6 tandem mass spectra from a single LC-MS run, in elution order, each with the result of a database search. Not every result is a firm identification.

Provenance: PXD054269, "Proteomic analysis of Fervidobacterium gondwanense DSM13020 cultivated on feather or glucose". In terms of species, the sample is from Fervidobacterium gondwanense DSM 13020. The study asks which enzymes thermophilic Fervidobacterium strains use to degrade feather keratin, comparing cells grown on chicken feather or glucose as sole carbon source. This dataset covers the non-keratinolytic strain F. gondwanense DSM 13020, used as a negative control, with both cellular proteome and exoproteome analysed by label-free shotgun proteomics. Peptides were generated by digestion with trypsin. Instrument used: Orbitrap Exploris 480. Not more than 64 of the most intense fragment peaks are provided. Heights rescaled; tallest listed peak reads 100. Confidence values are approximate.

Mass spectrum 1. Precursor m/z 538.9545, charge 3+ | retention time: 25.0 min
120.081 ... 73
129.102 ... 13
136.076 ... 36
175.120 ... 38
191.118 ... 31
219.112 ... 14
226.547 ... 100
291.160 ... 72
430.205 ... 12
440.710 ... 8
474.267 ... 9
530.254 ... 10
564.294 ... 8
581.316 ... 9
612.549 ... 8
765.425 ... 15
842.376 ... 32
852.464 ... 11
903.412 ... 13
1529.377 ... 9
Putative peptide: KPTFTSTSGYEIKR
Est. probability: 0.90
Protein: methylmalonyl-CoA mutase (SAMN02745226_00268, A0A1M7RX91)
Taxon: Fervidobacterium gondwanense
Order not shown by the fragments: K1-F4, T5-T7, G9-K13
Peak assignments:
m/z 120.08: imm F
m/z 136.08: imm Y
m/z 175.12: y1+
m/z 474.27: b4+
m/z 765.43: y6+
m/z 852.46: y7+

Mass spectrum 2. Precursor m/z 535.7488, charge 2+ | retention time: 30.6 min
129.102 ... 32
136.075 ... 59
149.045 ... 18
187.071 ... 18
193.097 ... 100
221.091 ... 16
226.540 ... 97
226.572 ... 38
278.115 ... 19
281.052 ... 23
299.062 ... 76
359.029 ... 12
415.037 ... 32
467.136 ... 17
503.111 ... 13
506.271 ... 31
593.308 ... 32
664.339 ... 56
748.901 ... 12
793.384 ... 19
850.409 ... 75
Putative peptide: GYGEASPSFR
Est. probability: 0.99
Protein: Dipeptide epimerase (SAMN02745226_00301, A0A1M7RXP0)
Taxon: Fervidobacterium gondwanense
Order not shown by the fragments: G1-Y2, P7-R10
Peak assignments:
m/z 136.08: imm Y
m/z 187.07: int GE
m/z 193.10: a2+
m/z 221.09: b2+
m/z 278.12: b3+
m/z 506.27: y4+
m/z 593.31: y5+
m/z 664.34: y6+
m/z 793.38: y7+
m/z 850.41: y8+

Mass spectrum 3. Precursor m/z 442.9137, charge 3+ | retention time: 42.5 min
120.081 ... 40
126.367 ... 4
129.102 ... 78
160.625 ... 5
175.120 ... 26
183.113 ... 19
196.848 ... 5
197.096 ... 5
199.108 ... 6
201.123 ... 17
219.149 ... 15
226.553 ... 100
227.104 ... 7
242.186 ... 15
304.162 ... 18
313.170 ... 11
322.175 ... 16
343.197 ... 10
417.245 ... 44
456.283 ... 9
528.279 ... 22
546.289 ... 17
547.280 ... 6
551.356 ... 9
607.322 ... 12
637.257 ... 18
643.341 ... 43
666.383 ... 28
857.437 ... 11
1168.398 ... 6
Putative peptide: EVLKVDPELER
Est. probability: 0.99
Protein: methylmalonyl-CoA mutase (SAMN02745226_00268, A0A1M7RX91)
Taxon: Fervidobacterium gondwanense
Order not shown by the fragments: E1-K4, V5-D6
Peak assignments:
m/z 175.12: y1+
m/z 199.11: int PE-CO
m/z 201.12: a2+
m/z 227.10: int PE
m/z 242.19: int LK
m/z 304.16: y2+
m/z 313.17: y5-H2O++
m/z 322.18: y5++
m/z 343.20: int KVD
m/z 417.25: y3+
m/z 456.28: int LKVD
m/z 528.28: y4-H2O+
m/z 546.29: y4+
m/z 551.36: b5-H2O+
m/z 643.34: y5+
m/z 666.38: b6-H2O+
m/z 857.44: y7+

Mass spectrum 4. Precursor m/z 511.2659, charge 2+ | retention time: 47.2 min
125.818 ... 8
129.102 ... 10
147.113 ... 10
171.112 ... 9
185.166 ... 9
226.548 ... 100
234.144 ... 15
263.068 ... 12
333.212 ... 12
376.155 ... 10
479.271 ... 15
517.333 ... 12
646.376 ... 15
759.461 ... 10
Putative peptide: M(+15.99)DIEALVSK
Est. probability: 0.99
Protein: Beta-glucosidase (SAMN02745226_00449, A0A1M7S474)
Taxon: Fervidobacterium gondwanense
Order not shown by the fragments: M1-D2, A5-L6
Peak assignments:
m/z 129.10: y1-H2O+
m/z 147.11: y1+
m/z 234.14: y2+
m/z 263.07: b2+
m/z 333.21: y3+
m/z 376.16: b3+
m/z 517.33: y5+
m/z 646.38: y6+
m/z 759.46: y7+

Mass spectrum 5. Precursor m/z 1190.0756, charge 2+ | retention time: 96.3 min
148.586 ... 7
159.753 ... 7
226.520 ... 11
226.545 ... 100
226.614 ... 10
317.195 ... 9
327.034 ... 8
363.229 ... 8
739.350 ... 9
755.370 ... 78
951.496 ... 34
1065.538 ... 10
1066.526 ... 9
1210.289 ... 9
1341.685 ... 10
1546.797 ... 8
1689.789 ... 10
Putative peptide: VAGFEWGSGFYINPVPPEDAAR
Est. probability: 0.60
Peak assignments:
m/z 317.20: y3+
m/z 755.37: y7+
m/z 951.50: y9+
m/z 1065.54: y10+
m/z 1341.69: y12+

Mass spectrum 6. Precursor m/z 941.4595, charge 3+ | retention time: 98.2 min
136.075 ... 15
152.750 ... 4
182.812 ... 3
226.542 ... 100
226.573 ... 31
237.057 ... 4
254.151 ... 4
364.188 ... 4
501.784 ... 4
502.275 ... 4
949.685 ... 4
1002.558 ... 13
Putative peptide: SLYYAIGVDVDQDYM(+15.99)APGVVLTSAMK
Est. probability: 0.60
Peak assignments:
m/z 136.08: imm Y
m/z 364.19: b3+
m/z 501.78: y10++
m/z 1002.56: y10+